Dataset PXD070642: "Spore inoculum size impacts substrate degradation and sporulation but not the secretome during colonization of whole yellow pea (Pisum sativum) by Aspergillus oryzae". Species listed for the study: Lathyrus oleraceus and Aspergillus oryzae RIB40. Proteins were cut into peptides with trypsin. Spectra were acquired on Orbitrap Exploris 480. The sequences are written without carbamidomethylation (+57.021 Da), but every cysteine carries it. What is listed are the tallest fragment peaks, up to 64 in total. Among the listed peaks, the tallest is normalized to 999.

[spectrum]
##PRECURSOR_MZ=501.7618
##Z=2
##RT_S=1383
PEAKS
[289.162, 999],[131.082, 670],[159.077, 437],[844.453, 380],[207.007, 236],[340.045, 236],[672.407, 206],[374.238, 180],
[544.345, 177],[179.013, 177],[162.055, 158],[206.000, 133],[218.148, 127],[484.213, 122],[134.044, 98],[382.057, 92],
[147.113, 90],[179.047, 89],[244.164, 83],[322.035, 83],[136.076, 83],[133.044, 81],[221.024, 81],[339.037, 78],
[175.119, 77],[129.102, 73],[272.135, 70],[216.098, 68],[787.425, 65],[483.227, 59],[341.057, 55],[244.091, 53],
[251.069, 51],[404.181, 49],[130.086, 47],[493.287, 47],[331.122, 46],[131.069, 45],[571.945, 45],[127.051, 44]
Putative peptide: SAGDGAGIGVAK (confident, 99%)
Chemical formula: C41H71N13O16
Calculated monoisotopic mass: 1001.5142 Da
Bond coverage: 7 of 11
From protein: DNA, SC003 (AO090003000239, Q2ULW8)
Residues: 124-135
Taxon: Aspergillus oryzae
Termini: one end was not made by the enzyme
Stretches of unproven order: S1-A2, G5-A6, G7-I8, G9-V10
Peak labels: 129.102 (y1-H2O) | 130.086 (y1-NH3) | 131.082 (a2) | 147.113 (y1) | 159.077 (b2) | 216.098 (b3) | 218.148 (y2) | 244.091 (AGD internal) | 331.122 (b4) | 374.238 (y4) | 544.345 (y6) | 672.407 (y8) | 787.425 (y9) | 844.453 (y10)